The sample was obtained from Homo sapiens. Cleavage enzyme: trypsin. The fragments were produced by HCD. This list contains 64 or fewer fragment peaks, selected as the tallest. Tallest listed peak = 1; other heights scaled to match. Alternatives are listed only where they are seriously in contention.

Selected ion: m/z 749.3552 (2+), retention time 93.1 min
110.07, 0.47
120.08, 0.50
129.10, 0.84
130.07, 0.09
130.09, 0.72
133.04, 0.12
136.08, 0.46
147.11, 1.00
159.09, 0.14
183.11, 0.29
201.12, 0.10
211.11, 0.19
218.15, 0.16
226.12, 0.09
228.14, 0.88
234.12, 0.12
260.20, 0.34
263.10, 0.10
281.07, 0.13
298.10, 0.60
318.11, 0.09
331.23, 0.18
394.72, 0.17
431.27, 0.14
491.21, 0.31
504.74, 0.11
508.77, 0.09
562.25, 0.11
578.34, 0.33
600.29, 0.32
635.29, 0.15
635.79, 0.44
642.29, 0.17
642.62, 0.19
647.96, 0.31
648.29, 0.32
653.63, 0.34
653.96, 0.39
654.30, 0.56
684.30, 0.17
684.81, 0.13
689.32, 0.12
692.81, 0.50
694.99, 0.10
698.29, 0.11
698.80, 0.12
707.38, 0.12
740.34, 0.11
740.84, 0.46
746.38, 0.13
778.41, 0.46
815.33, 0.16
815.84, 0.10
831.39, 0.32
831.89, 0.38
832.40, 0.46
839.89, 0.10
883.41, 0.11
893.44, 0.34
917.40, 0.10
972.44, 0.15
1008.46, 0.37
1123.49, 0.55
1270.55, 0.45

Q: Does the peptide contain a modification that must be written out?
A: Yes - deamidation on N6.

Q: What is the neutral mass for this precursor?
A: 1496.696 Da, which is the difference m/z − 1.00728 multiplied by 2.

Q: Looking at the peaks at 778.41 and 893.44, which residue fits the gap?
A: Here the gap is 115.03, a match for asparagine (N) with deamidation with its residue mass of 115.03.

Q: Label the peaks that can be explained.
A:
147.11: y1 +K
431.27: y3 +RQ
578.34: y4 +F
707.38: y5 +E
778.41: y6 +A
893.44: y7 +N[Deamidated]
1008.46: y8 +D
504.74: y8++
1123.49: y9 +D
562.25: y9++
1270.55: y10 +F
635.79: y10++
692.81: y11++ +N
228.14: b2 +IN
129.10: y1-H2O
130.09: y1-NH3
684.30: y11-NH3++
211.11: b2-NH3
740.34: parent-H2O++
740.84: parent-NH3++
263.10: internal FD
120.08: immonium F

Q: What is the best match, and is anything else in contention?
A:
1) INFDDN[Deamidated]AEFRQK: 0.99

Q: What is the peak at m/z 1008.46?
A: The ion at m/z 1008.46 is y8, corresponding to the last 8 residues (DNAEFRQK), charge 1+.

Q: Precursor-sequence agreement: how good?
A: Compared with the calculated m/z (749.3521), the error amounts to +4.2 ppm.

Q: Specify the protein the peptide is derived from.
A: Succinate--CoA ligase [GDP-forming] subunit beta, mitochondrial (SUCLG2, Q96I99), residues 260 to 271.